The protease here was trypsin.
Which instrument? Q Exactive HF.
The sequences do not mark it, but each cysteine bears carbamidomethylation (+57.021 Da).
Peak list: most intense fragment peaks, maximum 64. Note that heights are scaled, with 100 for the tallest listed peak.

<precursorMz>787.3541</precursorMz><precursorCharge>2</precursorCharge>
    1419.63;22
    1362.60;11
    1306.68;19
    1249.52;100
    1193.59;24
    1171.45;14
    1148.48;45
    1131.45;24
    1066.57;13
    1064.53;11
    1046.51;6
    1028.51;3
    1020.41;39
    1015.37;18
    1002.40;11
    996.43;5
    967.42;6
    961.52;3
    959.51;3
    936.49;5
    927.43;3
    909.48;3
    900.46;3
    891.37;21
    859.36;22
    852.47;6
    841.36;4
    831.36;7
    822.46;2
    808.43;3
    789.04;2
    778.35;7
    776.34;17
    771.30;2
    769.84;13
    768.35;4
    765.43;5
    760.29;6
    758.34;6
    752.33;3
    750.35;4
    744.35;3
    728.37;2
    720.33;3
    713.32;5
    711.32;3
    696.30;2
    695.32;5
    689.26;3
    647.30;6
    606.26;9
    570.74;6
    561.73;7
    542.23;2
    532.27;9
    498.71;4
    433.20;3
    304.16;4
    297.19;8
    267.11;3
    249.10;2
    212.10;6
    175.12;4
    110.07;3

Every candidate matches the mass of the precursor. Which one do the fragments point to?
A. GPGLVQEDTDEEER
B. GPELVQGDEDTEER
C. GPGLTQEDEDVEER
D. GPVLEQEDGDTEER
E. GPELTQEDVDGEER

C. b and y ions matched: 7 for A, 4 for B, 13 for C, 4 for D and 4 for E.

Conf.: almost certain
Assigned peaks: y1+ = 175.12; b3+ = 212.10; y2+ = 304.16; y3+ = 433.20; y4+ = 532.27; y5+ = 647.30; y6-H2O+ = 758.34; y6+ = 776.34; prec-H2O++ = 778.35; y7+ = 891.37; y8-H2O+ = 1002.40; y8+ = 1020.41; y9-NH3+ = 1131.45; y9+ = 1148.48; y10+ = 1249.52; y11+ = 1362.60; y12+ = 1419.63